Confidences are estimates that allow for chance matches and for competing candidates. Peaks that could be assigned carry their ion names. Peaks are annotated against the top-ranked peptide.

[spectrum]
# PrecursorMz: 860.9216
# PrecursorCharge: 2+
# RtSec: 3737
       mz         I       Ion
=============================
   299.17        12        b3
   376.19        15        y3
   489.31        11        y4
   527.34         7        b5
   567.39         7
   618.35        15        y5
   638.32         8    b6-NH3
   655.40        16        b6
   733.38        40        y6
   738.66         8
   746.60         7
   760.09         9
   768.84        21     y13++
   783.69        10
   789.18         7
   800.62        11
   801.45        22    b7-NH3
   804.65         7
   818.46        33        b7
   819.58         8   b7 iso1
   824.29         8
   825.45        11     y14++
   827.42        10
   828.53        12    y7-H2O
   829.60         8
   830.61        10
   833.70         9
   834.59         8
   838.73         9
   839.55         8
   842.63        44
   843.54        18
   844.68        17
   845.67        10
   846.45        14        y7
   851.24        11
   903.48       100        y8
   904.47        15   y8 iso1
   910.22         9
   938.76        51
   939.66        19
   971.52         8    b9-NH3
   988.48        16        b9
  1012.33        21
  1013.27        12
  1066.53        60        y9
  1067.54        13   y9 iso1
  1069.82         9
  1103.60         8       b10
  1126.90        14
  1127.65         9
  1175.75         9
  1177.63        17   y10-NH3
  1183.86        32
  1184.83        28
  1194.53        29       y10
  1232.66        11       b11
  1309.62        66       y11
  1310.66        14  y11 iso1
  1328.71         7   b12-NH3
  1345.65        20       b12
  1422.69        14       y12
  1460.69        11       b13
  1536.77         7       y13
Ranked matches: {"ALNIDQYGLDEIDNK": "99%"}
Mods: none; Chemical formula: C74H117N19O28; Monoisotopic mass: 1719.8315 Da; Precursor mass error: -1.7 ppm; Matched intensity: 60%; Cleavages seen: 13 of 14; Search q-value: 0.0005; Neutral mass: 1719.829 Da

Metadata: The peptides come from proteins digested with trypsin. Data were collected with CID fragmentation on LTQ Orbitrap Velos. Expect fragment mass errors of up to 0.5 m/z.